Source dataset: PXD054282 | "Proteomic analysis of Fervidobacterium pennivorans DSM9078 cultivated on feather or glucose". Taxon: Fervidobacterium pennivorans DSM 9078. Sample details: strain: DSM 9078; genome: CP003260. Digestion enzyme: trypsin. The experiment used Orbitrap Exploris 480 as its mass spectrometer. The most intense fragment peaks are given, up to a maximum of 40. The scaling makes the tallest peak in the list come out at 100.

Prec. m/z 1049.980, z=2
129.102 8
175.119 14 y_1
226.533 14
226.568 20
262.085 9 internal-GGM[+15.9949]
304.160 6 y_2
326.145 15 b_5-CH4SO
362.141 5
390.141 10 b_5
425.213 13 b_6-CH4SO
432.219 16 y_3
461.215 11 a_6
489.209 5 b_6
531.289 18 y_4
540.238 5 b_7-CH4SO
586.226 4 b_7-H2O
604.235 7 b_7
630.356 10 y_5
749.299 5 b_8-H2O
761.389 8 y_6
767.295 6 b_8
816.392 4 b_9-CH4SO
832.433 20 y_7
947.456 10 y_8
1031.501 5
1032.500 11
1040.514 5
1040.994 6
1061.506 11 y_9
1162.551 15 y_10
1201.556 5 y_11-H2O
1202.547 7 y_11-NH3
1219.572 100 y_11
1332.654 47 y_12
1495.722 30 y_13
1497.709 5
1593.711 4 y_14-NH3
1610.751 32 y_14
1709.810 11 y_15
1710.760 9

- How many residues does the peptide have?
  It has 20 residues.

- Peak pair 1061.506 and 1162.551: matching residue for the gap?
  They sit 101.045 apart, and that matches threonine (T) (residue mass 101.048).

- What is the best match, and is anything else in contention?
  GAGGM[+15.9949]VDYLGTNDAMVVQER [confident, 99%]

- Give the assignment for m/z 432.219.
  The ion observed at m/z 432.219 is y_3. It represents the last 3 residues (QER), charge 1+.

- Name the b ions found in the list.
  b5, b6, b7 and b8.

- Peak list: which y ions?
  y1, y2, y3, y4, y5, y6, y7, y8, y9, y10, y11, y12, y13, y14 and y15.

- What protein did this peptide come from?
  Probable butyrate kinase (buk, H9UAE4), residues 242 to 261.